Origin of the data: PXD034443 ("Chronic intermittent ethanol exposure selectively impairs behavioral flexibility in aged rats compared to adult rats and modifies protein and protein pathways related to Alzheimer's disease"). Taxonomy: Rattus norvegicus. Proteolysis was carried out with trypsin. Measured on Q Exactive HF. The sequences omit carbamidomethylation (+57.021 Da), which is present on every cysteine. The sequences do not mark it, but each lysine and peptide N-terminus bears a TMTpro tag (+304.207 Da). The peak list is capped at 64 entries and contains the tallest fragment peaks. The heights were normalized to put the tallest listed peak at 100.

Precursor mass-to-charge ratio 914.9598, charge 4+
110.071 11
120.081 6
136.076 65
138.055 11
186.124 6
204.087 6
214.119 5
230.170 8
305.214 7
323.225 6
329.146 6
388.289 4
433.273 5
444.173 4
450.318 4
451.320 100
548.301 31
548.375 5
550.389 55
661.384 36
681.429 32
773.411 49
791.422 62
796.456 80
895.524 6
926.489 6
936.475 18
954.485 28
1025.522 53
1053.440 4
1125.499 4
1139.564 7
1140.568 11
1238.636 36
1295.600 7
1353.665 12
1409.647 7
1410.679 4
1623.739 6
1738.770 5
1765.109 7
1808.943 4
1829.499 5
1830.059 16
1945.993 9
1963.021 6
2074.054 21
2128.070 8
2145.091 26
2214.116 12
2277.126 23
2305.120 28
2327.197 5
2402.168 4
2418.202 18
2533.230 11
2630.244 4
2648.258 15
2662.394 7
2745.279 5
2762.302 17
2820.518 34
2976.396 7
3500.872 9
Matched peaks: y1 = 451.320 | y2 = 550.389 | y3 = 681.429 | y4 = 796.456 | y5 = 895.524 | b2 = 433.273 | b3 = 548.301 | b4 = 661.384 | b16 = 1945.993 | b17 = 2074.054 | b18 = 2145.091 | b19 = 2305.120 | b20 = 2418.202 | b21 = 2533.230 | b22 = 2648.258 | b23 = 2762.302 | b25 = 2976.396 | b18-NH3 = 2128.070 | b22-H2O = 2630.244 | b23-NH3 = 2745.279 | a19 = 2277.126 | int NV-CO = 186.124 | int NV = 214.119 | int NVD = 329.146 | int DDNV = 444.173 | immonium H = 110.071 | immonium Y = 136.076 | intact tag = 305.214
Best match: GADINYANVDGLTALH[Oxidation]QACIDDNVDMVK, 99%
Chemical formula: C143[13C]14H252N38[15N]4O53S2; Protein: Protein phosphatase 1 regulatory subunit 12A (Ppp1r12a, Q10728); Protein positions: 63-90